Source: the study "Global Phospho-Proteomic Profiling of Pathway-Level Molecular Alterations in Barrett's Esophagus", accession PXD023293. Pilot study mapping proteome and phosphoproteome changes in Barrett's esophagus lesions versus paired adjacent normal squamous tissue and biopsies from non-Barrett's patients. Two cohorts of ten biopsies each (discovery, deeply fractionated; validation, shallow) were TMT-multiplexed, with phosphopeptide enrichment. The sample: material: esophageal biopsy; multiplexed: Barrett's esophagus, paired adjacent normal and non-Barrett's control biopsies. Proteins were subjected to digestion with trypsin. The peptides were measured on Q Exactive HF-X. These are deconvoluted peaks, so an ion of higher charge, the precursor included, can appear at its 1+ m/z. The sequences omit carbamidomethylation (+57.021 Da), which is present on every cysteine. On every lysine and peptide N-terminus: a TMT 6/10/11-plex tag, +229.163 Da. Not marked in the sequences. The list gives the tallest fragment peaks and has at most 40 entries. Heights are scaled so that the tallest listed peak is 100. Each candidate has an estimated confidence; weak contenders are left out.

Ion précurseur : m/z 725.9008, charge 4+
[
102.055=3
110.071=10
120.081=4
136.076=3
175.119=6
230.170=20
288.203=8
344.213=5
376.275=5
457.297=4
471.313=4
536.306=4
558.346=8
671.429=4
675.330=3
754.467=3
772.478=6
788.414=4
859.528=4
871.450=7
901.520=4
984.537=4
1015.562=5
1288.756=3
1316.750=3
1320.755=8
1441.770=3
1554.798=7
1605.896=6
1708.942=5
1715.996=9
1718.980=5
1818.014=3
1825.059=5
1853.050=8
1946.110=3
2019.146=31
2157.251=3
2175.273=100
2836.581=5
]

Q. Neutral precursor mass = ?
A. Neutral mass: 2899.574 Da; formula: (m/z − 1.00728) × 4.

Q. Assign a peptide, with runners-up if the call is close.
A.
1. LQSLTENLTKEHLM[Oxidation]LEEELR [99%]

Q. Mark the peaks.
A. 102.055 [immonium E]; 110.071 [immonium H]; 175.119 [y(1)]; 230.170 [cleaved tag]; 288.203 [y(2)]; 471.313 [b(2)]; 558.346 [b(3)]; 671.429 [b(4)]; 675.330 [y(5)]; 754.467 [b(5)-18]; 772.478 [b(5)]; 788.414 [y(6)]; 871.450 [y(7)-64]; 901.520 [b(6)]; 984.537 [y(8)-64]; 1015.562 [b(7)]; 1708.942 [y(12)-64]; 1715.996 [b(11)]; 1825.059 [a(12)]; 1853.050 [b(12)]